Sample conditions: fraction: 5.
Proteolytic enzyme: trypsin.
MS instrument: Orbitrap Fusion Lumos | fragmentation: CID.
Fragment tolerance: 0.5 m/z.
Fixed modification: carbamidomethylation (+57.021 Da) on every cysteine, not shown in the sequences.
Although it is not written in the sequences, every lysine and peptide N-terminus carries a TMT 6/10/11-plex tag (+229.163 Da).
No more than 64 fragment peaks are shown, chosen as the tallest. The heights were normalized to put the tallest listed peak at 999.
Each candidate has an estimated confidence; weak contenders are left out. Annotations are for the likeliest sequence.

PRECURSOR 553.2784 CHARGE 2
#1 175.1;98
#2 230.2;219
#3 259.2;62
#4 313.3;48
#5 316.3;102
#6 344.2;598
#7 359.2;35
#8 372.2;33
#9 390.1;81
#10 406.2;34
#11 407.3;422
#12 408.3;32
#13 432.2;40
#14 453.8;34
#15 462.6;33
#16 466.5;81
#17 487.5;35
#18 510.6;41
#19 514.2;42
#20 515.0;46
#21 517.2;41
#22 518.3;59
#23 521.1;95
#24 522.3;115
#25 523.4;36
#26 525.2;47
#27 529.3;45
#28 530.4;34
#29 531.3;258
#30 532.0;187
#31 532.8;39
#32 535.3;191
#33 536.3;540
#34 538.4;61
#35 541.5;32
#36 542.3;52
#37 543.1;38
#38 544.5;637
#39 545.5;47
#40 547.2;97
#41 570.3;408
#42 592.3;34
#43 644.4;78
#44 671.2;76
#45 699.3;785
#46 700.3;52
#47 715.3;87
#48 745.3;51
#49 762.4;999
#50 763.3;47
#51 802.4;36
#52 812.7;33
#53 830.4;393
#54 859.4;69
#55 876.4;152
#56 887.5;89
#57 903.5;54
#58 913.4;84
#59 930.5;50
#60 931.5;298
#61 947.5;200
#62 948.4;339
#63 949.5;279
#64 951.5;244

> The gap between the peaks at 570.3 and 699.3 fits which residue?
Gap of 129.0 observed, consistent with residue mass 129.0 for glutamate (E).

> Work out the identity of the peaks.
175.1 -> y1 | 407.3 -> y3 | 536.3 -> y4 | 762.4 -> y6 | 344.2 -> b1 | 570.3 -> b3 | 699.3 -> b4 | 830.4 -> b5 | 931.5 -> b6 | 259.2 -> y2-NH3 | 390.1 -> y3-NH3 | 518.3 -> y4-H2O | 745.3 -> y6-NH3 | 913.4 -> b6-H2O | 316.3 -> a1 | 542.3 -> a3 | 802.4 -> a5 | 903.5 -> a6 | 544.5 -> p-H2O(2+) | 408.3 -> y3 M+1 | 700.3 -> b4 M+1 | 763.3 -> y6 M+1

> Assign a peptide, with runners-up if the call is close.
  NPEEMTR	95%